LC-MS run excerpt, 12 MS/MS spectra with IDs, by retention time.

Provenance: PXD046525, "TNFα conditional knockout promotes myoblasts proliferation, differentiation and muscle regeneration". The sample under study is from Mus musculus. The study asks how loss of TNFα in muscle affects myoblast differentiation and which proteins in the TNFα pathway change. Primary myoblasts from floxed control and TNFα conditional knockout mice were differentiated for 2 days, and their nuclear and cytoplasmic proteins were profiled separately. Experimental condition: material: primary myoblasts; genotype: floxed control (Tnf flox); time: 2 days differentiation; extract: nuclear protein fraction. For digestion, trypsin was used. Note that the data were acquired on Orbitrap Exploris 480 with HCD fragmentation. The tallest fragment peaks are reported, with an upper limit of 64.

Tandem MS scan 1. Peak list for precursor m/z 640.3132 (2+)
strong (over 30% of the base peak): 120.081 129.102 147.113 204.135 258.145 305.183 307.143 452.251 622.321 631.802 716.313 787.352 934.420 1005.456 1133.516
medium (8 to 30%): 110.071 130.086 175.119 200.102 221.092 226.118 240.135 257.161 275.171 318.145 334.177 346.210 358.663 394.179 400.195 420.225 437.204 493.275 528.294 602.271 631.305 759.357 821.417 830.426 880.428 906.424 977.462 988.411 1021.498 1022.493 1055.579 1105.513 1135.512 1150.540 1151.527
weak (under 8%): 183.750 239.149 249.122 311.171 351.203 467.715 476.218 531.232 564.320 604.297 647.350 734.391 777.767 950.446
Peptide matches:
#1 RQDMANAFAQK | 99%
Peak labels: 120.08 imm F; 129.10 y1-H2O; 130.09 y1-NH3; 147.11 y1; 200.10 AQ internal; 257.16 y2-H2O; 258.15 y2-NH3; 275.17 y2; 346.21 y3; 358.66 b6++; 394.18 b7++; 400.20 b3; 467.72 b8++; 493.28 y4; 531.23 b4; 564.32 y5; 602.27 b5; 631.31 p-H2O++; 631.80 p-NH3++; 716.31 b6; 759.36 a7; 787.35 b7; 880.43 y8; 906.42 a8; 934.42 b8; 977.46 a9; 1005.46 b9; 1105.51 y10-H2O; 1133.52 b10

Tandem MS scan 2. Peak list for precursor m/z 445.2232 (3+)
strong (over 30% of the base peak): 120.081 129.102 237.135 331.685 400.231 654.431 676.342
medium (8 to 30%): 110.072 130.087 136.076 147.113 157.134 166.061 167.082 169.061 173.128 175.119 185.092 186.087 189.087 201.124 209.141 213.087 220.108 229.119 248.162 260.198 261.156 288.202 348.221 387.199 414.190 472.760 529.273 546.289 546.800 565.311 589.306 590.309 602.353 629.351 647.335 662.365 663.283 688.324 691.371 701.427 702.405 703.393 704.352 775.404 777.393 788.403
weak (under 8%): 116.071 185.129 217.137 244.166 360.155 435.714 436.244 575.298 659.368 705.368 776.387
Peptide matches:
#1 (-17.03)-QMFRPGKEETK | 90%
Peak labels: 116.07 y2-NH3++; 120.08 imm F; 129.10 y1-H2O; 130.09 y1-NH3; 147.11 y1; 248.16 y2; 472.76 y8++; 546.29 y9++; 691.37 y6; 788.40 y7

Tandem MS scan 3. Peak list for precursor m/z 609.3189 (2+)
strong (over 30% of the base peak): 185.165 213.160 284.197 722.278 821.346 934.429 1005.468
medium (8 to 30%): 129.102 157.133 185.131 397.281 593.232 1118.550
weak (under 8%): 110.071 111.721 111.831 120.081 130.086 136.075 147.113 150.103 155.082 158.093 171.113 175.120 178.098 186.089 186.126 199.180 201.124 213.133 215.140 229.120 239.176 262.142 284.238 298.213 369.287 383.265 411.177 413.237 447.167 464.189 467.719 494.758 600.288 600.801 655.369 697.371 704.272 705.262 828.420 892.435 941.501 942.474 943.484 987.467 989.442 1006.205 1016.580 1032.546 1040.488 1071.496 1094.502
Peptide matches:
#1 VLALVEEC(+57.02)ER | 90%
Peak labels: 158.09 y1-NH3; 175.12 y1; 185.17 a2; 201.12 VE-CO internal; 213.16 b2; 229.12 VE internal; 284.20 b3; 298.21 LAL internal; 369.29 a4; 397.28 b4; 411.18 y6++; 413.24 ALVE internal; 447.17 y3-NH3; 464.19 y3; 467.72 y7++; 593.23 y4; 600.80 p-NH3++; 704.27 y5-H2O; 722.28 y5; 821.35 y6; 934.43 y7; 1005.47 y8; 1118.55 y9

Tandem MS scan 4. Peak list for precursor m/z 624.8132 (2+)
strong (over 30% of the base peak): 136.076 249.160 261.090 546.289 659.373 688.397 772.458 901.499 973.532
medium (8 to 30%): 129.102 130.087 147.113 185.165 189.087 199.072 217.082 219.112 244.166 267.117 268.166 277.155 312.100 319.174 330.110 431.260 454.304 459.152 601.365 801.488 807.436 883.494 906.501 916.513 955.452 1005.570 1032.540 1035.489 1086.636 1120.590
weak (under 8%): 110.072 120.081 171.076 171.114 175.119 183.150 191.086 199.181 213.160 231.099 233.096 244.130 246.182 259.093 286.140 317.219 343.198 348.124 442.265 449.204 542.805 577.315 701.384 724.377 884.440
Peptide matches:
#1 ESMELLDNAVK | 99%
Peak labels: 129.10 y1-H2O; 130.09 y1-NH3; 147.11 y1; 189.09 a2; 199.07 b2-H2O; 217.08 b2; 246.18 y2; 317.22 y3; 330.11 b3-H2O; 348.12 b3; 431.26 y4; 459.15 b4-H2O; 546.29 y5; 659.37 y6; 772.46 y7; 883.49 y8-H2O; 901.50 y8; 1032.54 y9
Another precursor seems to contribute: YLGDLSGGQVLK (2+), giving 277.16 b2; 449.20 b4; 601.37 y6; 688.40 y7; 801.49 y8; 916.51 y9; 973.53 y10

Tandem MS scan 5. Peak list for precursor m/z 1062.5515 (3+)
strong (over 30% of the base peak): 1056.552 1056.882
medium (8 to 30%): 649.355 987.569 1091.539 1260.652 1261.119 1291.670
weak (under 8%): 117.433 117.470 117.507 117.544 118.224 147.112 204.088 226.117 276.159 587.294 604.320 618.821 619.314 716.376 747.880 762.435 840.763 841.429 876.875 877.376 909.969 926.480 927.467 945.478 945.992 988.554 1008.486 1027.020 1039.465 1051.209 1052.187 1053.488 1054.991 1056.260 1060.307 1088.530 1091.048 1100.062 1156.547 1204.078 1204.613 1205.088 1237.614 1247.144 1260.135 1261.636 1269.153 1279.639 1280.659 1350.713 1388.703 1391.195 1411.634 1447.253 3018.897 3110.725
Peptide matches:
#1 QPALGHPGQRPDKEPNLAYEPQLPYIEK | 90%
Peak labels: 147.11 y1; 226.12 b2; 276.16 y2; 587.29 b6-NH3; 604.32 b6; 618.82 b12-H2O++; 619.31 b12-NH3++; 649.36 y5; 747.88 b14-NH3++; 762.44 y6; 909.97 b17-NH3++; 945.48 b18-NH3++; 987.57 y8; 1027.02 b19-NH3++; 1056.55 p-H2O+++; 1056.88 p-NH3+++; 1091.05 b20-H2O++; 1091.54 b20-NH3++; 1100.06 b20++; 1204.08 b22-NH3++; 1237.61 b12-NH3; 1260.14 b23-H2O++; 1260.65 b23-NH3++; 1261.64 y10-H2O; 1269.15 b23++; 1279.64 y10; 1291.67 y22++; 1350.71 y11; 1388.70 y24++; 1447.25 b26-NH3++

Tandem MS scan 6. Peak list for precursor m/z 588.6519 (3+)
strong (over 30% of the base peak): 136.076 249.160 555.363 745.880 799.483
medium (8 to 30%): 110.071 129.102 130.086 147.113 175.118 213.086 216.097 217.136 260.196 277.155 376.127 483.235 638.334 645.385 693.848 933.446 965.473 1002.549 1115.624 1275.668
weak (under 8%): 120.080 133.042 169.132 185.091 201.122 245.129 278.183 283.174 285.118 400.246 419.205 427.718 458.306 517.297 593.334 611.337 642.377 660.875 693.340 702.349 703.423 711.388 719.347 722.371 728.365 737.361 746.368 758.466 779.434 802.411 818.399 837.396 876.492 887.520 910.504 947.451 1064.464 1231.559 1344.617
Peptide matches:
#1 HKDLVEDQPFPGLLR | 99%
Peak labels: 110.07 imm H; 120.08 imm F; 175.12 y1; 278.18 y5++; 400.25 y7++; 419.21 b7++; 458.31 y4; 483.24 b8++; 555.36 y5; 593.33 b5; 722.37 b6; 799.48 y7; 837.40 b7; 910.50 y8-NH3; 947.45 b8-H2O; 965.47 b8
Another precursor seems to contribute: YISQC(+57.02)IDEIKQELK (3+), giving 147.11 y1; 260.20 y2; 277.16 b2; 517.30 y4; 645.39 y5; 887.52 y7; 1115.62 y9

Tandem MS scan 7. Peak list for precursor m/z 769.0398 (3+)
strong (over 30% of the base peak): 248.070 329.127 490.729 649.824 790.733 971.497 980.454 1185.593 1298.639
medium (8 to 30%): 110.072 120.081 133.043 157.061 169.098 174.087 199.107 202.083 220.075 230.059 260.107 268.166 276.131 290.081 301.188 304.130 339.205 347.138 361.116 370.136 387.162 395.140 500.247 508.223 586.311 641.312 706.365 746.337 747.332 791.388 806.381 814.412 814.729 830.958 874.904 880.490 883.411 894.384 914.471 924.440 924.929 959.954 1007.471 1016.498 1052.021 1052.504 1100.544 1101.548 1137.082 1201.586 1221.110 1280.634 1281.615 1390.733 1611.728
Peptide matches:
#1 NSGQISC(+57.02)FLPTEGPEYGHALK | 90%
Peak labels: 110.07 imm H; 120.08 imm F; 133.04 imm C(cam); 174.09 a2; 202.08 b2; 370.14 b4-NH3; 387.16 b4; 395.14 SC(+57.02)F internal; 500.25 b5; 508.22 ISC(+57.02)F internal; 641.31 y12-NH3++; 649.82 y12++; 706.37 y13++; 894.38 b8; 914.47 y8; 971.50 y9; 1007.47 b9; 1052.50 y19++; 1100.54 y10; 1201.59 y11; 1280.63 y12-H2O; 1281.62 y12-NH3; 1298.64 y12

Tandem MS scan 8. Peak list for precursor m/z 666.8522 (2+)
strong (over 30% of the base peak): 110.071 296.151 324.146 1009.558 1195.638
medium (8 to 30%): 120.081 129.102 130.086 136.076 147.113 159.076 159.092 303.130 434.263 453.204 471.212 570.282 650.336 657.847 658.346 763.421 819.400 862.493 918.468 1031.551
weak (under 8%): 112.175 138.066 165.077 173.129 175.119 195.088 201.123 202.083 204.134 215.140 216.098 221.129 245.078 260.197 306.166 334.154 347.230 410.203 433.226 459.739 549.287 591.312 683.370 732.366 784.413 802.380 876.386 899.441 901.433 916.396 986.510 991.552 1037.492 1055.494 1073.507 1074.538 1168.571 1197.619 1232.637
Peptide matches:
#1 HWFVLTDSSLK | 99%
Peak labels: 110.07 imm H; 120.08 imm F; 129.10 y1-H2O; 130.09 y1-NH3; 147.11 y1; 159.09 imm W; 173.13 SL-CO internal; 201.12 SL internal; 215.14 LT internal; 260.20 y2; 296.15 a2; 324.15 b2; 334.15 WF internal; 347.23 y3; 433.23 WFV internal; 434.26 y4; 453.20 b3-H2O; 471.21 b3; 549.29 y5; 570.28 b4; 650.34 y6; 657.85 p-H2O++; 658.35 p-H2O++ iso1; 683.37 b5; 763.42 y7; 784.41 b6; 862.49 y8; 899.44 b7; 991.55 y9-H2O; 1009.56 y9; 1055.49 b9-H2O; 1073.51 b9; 1168.57 b10-H2O; 1195.64 y10

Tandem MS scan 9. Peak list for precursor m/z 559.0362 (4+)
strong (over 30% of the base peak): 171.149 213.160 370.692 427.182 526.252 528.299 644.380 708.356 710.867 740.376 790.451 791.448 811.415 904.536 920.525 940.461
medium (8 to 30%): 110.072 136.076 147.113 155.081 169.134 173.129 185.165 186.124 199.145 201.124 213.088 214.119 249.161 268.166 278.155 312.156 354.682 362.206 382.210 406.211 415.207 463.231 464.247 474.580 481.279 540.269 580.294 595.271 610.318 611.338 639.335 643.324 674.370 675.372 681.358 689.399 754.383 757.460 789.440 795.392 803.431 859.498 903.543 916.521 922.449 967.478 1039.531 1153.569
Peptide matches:
#1 VPDVDISSPGINVEAPDIHMK | 99%
Peak labels: 110.07 imm H; 147.11 y1; 155.08 PG internal; 169.13 a2; 173.13 IS-CO internal; 186.12 NV-CO internal; 201.12 IS internal; 213.09 PD internal; 214.12 NV internal; 268.17 PGI internal; 278.16 y2; 312.16 b3; 370.69 y6++; 382.21 PGIN internal; 406.21 y7++; 427.18 PDVD internal; 463.23 PDIH internal; 481.28 PGINV internal; 526.25 b5; 528.30 y4; 540.27 PDVDI internal; 610.32 PGINVE internal; 611.34 a6; 639.34 b6; 643.32 y5; 708.36 b7-H2O; 710.87 y13++; 740.38 y6; 754.38 y14++; 795.39 b8-H2O; 811.42 y7; 922.45 y8-H2O; 940.46 y8; 967.48 b10; 1039.53 y9; 1153.57 y10
Another precursor seems to contribute: VVYIFGPPVK (2+), giving 199.15 b2; 362.21 b3; 644.38 y6; 757.46 y7; 920.53 y8

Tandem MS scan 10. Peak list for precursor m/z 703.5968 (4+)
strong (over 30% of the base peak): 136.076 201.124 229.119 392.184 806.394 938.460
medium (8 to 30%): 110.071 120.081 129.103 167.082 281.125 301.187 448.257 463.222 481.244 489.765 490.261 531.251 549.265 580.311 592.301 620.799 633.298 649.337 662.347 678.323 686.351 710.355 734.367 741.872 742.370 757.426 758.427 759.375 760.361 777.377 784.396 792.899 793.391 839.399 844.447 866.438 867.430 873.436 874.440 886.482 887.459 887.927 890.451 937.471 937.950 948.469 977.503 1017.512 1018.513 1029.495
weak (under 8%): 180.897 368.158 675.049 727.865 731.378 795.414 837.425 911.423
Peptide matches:
#1 VEHINLHPELDGQEYVVEFDFPGK | 90%
Peak labels: 110.07 imm H; 120.08 imm F; 129.10 y1-H2O; 136.08 imm Y; 201.12 a2; 229.12 b2; 301.19 y3; 392.18 EYV internal; 448.26 y4; 649.34 b11++; 710.36 y6; 741.87 b13++; 742.37 b13++ iso1; 806.39 b14++; 839.40 y7; 887.93 b15++; 937.47 b16++; 938.46 y8

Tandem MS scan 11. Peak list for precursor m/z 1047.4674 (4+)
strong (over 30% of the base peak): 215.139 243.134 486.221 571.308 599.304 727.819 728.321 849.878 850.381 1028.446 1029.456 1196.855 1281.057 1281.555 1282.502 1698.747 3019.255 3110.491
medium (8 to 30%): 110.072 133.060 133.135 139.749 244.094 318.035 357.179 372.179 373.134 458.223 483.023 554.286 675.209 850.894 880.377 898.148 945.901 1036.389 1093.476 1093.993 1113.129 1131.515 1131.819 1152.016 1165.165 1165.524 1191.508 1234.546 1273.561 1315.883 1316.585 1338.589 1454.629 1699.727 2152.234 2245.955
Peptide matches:
#1 IEENLPVGC(+57.02)GFC(+57.02)HIPYDELNMPFPAHLTYC(+57.02)YNC(+57.02)R | 90%
Peak labels: 110.07 imm H; 215.14 a2; 243.13 b2; 357.18 ENL internal; 372.18 b3; 373.13 EEN internal; 458.22 a4; 486.22 b4; 571.31 a5; 599.30 b5; 727.82 y11++; 728.32 y11++ iso1; 849.88 y13++; 850.38 y13++ iso1; 1036.39 y7; 1093.48 y17++; 1196.86 y29+++; 1234.55 y30+++; 1281.06 y20++; 1281.56 y20++ iso1; 1454.63 y11; 1698.75 y13

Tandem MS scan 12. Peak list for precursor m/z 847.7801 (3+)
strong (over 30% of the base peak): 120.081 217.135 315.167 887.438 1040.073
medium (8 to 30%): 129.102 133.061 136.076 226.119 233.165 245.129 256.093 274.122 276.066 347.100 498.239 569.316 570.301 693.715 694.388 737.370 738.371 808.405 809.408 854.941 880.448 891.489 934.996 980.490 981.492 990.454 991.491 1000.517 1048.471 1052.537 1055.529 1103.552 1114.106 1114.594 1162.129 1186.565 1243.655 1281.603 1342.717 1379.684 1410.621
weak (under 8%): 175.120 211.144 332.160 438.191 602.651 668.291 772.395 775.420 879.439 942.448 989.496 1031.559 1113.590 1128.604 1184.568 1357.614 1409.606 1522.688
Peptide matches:
#1 MSPFPLSPAASIVDKLPEC(+57.02)VINR | 99%
Peak labels: 120.08 imm F; 175.12 y1; 332.16 SPF internal; 887.44 y7; 891.49 y16++; 935.00 y17++; 981.49 b10-H2O; 1000.52 y8; 1031.56 y19-NH3++; 1040.07 y19++; 1113.59 y20++; 1128.60 y9; 1162.13 y21++; 1243.66 y10; 1342.72 y11